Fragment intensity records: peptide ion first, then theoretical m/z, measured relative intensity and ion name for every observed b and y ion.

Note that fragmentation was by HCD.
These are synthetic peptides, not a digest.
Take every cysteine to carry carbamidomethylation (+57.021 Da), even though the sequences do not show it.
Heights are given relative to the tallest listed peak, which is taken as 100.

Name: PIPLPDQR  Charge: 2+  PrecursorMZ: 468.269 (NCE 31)
175.119	3	y1
211.144	28	b2
258.132	4	y4(2+)
303.178	39	y2
363.201	8	y6(2+)
515.257	48	y4
628.341	5	y5
725.394	100	y6

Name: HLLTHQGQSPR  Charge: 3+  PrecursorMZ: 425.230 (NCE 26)
175.119	10	y1
251.150	49	b2
272.172	24	y2
301.674	30	b5(2+)
359.204	32	y3
364.234	10	b3
365.703	47	b6(2+)
394.214	15	b7(2+)
405.204	24	y7(2+)
455.728	22	y8(2+)
465.282	23	b4
487.262	7	y4
501.759	6	b9(2+)
512.270	28	y9(2+)
544.284	100	y5
568.812	38	y10(2+)
602.341	29	b5
672.342	53	y6
809.401	8	y7

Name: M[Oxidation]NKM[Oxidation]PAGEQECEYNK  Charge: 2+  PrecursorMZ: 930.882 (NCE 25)
261.156	8	y2
262.086	8	b2
390.181	33	b3
424.219	17	y3
537.216	42	b4
800.343	25	y13(2+)
857.829	8	b14(2+)
1156.458	17	y9
1324.547	100	y11
1471.583	17	y12

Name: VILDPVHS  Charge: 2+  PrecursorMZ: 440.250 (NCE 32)
213.160	35	b2
243.109	100	y2
439.230	71	y4
554.257	18	y5
667.341	51	y6
780.425	11	y7

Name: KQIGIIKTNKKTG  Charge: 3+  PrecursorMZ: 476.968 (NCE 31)
177.087	53	y2
257.161	7	b2
305.182	22	y3
324.687	24	y6(2+)
370.245	16	b3
388.735	24	y7(2+)
427.266	11	b4
433.277	11	y4
445.277	11	y8(2+)
530.330	53	y10(2+)
540.350	33	b5
547.320	11	y5
562.861	29	b10(2+)
586.872	100	y11(2+)
626.909	16	b11(2+)
648.367	56	y6
650.901	71	y12(2+)
653.434	29	b6
776.462	47	y7
781.529	9	b7
889.547	11	y8
1059.652	11	y10

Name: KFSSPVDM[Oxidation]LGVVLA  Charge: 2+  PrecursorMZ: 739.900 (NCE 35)
203.139	100	y2
276.171	6	b2
302.207	9	y3
363.203	8	b3
381.195	6	b7(2+)
450.235	18	b4
454.713	35	b8(2+)
511.255	15	b9(2+)
539.766	50	b10(2+)
547.287	2	b5
589.300	22	b11(2+)
638.834	3	b12(2+)
646.356	17	b6
695.376	1	b13(2+)
761.383	22	b7
908.418	30	b8
1021.502	16	b9
1078.524	66	b10
1177.592	76	b11
1276.661	32	b12

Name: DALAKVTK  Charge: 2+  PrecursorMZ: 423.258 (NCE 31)
147.113	15	y1
187.071	47	b2
248.160	30	y2
273.684	3	y5(2+)
300.155	18	b3
330.226	37	y6(2+)
347.229	30	y3
365.745	16	y7(2+)
371.193	6	b4
475.324	28	y4
546.361	100	y5
598.356	8	b6
659.445	55	y6
699.404	5	b7

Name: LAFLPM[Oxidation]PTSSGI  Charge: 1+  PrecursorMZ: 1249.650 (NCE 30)
185.128	4	b2
332.197	28	b3
363.187	4	y4
445.281	6	b4
464.235	1	y5
542.334	4	b5
561.288	100	y6
689.369	9	b6
708.323	4	y7
805.376	95	y8
887.470	1	b8
918.460	9	y9
1065.529	2	y10
1118.555	1	b11

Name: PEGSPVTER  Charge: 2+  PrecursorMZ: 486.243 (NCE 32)
175.119	13	y1
227.103	31	b2
284.124	10	b3
301.169	3	y5(2+)
304.162	2	y2
371.156	10	b4
405.209	4	y3
504.278	2	y4
601.330	49	y5
688.362	9	y6
745.384	100	y7
874.427	63	y8

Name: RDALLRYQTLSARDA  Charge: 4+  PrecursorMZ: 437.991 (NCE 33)
260.130	2	y5(2+)
272.135	5	b2
343.172	20	b3
361.183	6	y3
363.224	13	b6(2+)
373.209	1	b9(3+)
432.220	15	y4
444.756	10	b7(2+)
456.257	11	b4
508.785	37	b8(2+)
519.252	100	y5
559.309	33	b9(2+)
569.341	2	b5
615.851	2	b10(2+)
632.336	7	y6
647.349	2	y11(2+)